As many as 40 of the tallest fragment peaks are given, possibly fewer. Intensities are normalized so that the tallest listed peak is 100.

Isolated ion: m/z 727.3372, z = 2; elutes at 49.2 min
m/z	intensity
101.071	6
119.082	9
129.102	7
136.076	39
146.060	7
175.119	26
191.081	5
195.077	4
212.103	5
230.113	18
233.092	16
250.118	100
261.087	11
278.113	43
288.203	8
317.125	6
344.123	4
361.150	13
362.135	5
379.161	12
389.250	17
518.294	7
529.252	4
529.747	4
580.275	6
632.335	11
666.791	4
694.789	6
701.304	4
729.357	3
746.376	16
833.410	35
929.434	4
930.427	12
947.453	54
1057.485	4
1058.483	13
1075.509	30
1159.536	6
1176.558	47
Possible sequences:
  NYTQNSNNETLR [secure]
Mods: none
Elemental formula: C58H92N20O24
Precursor mass error: +0.4 ppm
Protein: SRSF protein kinase 1 (SRPK1, Q96SB4)
Position in protein: 364-375
Protein's organism: Homo sapiens
Annotation: imm. Q 101.071, imm. Y 136.076, y1 175.119, int TQ-18 212.103, int TQ 230.113, a2 250.118, b2-17 261.087, b2 278.113, y2 288.203, b3-18 361.150, b3-17 362.135, b3 379.161, y3 389.250, y4 518.294, y9-18^2 529.252, y9-17^2 529.747, y10-17^2 580.275, y5 632.335, y6-17 729.357, y6 746.376, y7 833.410, y8-18 929.434, y8-17 930.427, y8 947.453, y9-17 1058.483, y9 1075.509, y10-17 1159.536, y10 1176.558

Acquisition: Source organism: Homo sapiens. Conditions of this sample: strain: primary erythroid progenitor (CFU-E) cells; material: whole cell lysate; clinical group: healthy donor; treatment: unstimulated, growth factor deprived; method: label-free LC-MS/MS, Q Exactive. How were the ions fragmented? By HCD.